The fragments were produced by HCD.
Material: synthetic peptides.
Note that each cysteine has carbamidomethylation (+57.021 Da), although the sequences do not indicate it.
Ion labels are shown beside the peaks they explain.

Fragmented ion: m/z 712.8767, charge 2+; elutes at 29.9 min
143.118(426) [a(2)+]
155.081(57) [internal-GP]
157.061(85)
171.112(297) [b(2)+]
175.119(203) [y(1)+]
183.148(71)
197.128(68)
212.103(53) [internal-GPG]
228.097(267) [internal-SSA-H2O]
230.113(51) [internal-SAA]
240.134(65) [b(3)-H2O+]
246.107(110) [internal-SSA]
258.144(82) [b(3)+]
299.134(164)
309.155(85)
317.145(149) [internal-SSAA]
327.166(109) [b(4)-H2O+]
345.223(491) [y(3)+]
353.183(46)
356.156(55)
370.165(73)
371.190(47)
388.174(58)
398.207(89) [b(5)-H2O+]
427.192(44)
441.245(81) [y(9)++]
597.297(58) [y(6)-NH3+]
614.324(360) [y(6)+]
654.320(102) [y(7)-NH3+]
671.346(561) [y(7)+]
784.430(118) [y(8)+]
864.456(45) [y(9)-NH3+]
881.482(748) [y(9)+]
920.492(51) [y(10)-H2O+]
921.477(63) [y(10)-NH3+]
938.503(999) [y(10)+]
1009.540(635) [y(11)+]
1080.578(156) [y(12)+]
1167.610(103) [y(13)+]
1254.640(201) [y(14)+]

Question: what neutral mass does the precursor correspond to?
Using (m/z − 1.00728) × 2, the mass is 1423.739 Da.

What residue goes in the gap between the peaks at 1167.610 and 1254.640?
The step is 87.030; serine (S) has residue mass 87.032 and matches it.

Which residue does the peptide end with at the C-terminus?
R, that is, arginine.

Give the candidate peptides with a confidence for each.
AVSSAAGPLGPGDAVR (high, 99%)

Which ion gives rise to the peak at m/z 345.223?
The peak at m/z 345.223 belongs to y(3)+, i.e. the last 3 residues (AVR), charge 1+.

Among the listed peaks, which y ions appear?
y1, y3, y6, y7, y8, y9, y10, y11, y12, y13 and y14.

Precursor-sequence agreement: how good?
-2.2 ppm, based on a calculated m/z of 712.8782.